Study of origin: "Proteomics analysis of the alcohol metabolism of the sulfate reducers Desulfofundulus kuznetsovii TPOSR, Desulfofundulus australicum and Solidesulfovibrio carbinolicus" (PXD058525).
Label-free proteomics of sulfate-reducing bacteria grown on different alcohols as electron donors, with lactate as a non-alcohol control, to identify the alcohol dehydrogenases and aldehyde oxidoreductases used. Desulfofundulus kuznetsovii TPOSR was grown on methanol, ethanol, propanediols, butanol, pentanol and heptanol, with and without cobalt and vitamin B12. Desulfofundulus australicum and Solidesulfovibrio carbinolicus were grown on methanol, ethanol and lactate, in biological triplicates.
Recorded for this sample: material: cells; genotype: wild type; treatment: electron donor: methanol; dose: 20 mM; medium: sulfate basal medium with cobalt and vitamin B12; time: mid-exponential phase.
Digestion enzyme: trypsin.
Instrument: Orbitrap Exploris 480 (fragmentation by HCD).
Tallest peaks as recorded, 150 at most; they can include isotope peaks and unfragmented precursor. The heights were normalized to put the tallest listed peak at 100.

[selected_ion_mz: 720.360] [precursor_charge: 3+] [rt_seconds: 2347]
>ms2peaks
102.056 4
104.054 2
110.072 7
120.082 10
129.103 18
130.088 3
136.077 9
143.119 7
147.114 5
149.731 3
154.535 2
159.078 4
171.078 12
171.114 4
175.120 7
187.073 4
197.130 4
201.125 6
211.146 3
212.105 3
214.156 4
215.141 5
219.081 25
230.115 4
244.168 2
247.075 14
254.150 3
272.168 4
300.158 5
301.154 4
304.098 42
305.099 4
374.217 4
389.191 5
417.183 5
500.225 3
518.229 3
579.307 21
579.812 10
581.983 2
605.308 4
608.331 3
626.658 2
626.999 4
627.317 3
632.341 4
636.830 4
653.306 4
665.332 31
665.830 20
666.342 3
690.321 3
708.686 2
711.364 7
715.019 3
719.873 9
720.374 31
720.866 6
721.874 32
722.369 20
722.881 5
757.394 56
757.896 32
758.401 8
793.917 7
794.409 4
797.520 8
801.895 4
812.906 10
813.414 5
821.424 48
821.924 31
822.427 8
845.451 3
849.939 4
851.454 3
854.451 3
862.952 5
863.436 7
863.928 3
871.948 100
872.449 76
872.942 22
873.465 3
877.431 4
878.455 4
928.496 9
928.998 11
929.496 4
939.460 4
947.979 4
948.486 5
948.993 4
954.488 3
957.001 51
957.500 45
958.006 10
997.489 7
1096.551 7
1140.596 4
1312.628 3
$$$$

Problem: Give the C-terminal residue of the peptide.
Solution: R, that is, arginine.

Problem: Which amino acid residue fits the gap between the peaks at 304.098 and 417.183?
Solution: The residue mass of leucine or isoleucine (L/I) is 113.084, which matches the gap of 113.085.

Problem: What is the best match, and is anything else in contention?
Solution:
1) DMGLTQALGDALRQGEEAQR, 99%

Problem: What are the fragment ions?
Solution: y1+ = 175.120; y3+ = 374.217; y10++ = 579.307; y12++ = 665.332; y14++ = 757.394; y15++ = 821.424; y16++ = 871.948; y17++ = 928.496; y18++ = 957.001; b2+ = 247.075; b3+ = 304.098; b4+ = 417.183; b5+ = 518.229; y12-NH3+ = 1312.628; y15-NH3++ = 812.906; y16-NH3++ = 863.436; y18-NH3++ = 948.486; b5-H2O+ = 500.225; a2+ = 219.081; internal GL-CO = 143.119; internal DA-CO = 159.078; internal GL = 171.114; internal DA = 187.073; internal LT-H2O = 197.130; internal TQ-H2O = 212.105; internal LT = 215.141; internal TQ = 230.115; internal DAL = 300.158; internal TQA = 301.154; Imm-E = 102.056; Imm-M = 104.054; b3+ M+1 = 305.099; y10++ M+1 = 579.812; y12++ M+1 = 665.830; y14++ M+1 = 757.896; y14++ M+2 = 758.401; y15-NH3++ M+1 = 813.414; y15++ M+1 = 821.924; y15++ M+2 = 822.427; y16++ M+1 = 872.449; y17++ M+1 = 928.998; y17++ M+2 = 929.496; y18-NH3++ M+1 = 948.993; y18++ M+1 = 957.500; y18++ M+2 = 958.006

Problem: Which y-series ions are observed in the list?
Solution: y1, y3, y10, y12, y14, y15, y16, y17 and y18.

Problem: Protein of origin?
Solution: PBS lyase (C3Y92_05185, A0A4P6HI03, Solidesulfovibrio carbinolicus), residues 322 to 341.